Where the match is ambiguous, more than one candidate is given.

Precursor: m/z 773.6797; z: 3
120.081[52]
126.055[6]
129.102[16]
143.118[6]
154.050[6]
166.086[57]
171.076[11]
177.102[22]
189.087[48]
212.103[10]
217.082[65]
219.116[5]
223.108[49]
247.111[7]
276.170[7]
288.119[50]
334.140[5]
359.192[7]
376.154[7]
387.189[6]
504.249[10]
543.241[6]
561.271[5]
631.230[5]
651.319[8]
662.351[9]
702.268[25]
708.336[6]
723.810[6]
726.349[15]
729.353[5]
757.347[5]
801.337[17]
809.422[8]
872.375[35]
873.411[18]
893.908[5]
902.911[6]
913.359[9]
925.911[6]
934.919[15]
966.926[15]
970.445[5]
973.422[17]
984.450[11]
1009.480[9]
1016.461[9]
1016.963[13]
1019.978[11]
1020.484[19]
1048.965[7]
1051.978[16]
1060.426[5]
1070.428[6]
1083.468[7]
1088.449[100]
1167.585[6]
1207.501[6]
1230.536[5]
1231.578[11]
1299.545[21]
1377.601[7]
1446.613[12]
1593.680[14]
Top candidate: SEAVADREDDPNFFKM(ox)VEGF (confidence 99%)
Calculated mass: 2318.0161 Da; Mass error: +0.5 ppm; Matched intensity: 74%; Backbone bonds with an ion: 12 of 19; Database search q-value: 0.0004; Protein match: Glutamate dehydrogenase 1, mitochondrial (GLUD1, P00367); Residues: 54-73; Taxon: Homo sapiens; Neutral mass: 2318.017 Da
Fragment matches: 166.086 (y1 +F), 223.108 (y2 +G), 726.349 (y6), 873.411 (y7 +F), 1020.484 (y8 +F), 1231.578 (y10 +PN), 966.926 (y16++), 1016.461 (y17++ +V), 1051.978 (y18++ +A), 217.082 (b2 +SE), 288.119 (b3 +A), 387.189 (b4 +V), 729.353 (b7 +ADR), 973.422 (b9 +ED), 1088.449 (b10 +D), 1299.545 (b12 +PN), 1446.613 (b13 +F), 723.810 (b13++), 1593.680 (b14 +F), 984.450 (b17++ +KM(ox)V), 1048.965 (b18++ +E), 334.140 (y3-H2O), 662.351 (y6-CH4SO), 708.336 (y6-H2O), 809.422 (y7-CH4SO), 1167.585 (y10-CH4SO), 1019.978 (y18-CH4SO++), 925.911 (b16-H2O++), 189.087 (a2), 359.192 (a4), 212.103 (internal PN), 219.116 (internal M(ox)V-CO), 247.111 (internal M(ox)V), 276.170 (internal FK), 376.154 (internal M(ox)VE), 504.249 (internal KM(ox)VE), 120.081 (imm(F)), 1016.963 (y17++ iso1)

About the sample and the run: This one is from Homo sapiens. Sample conditions: extract: HLA-I bound peptides (immunoprecipitation). Digestion protocol: none (no protease). The mass spectrometer used was Orbitrap Fusion Lumos, with HCD as the fragmentation method.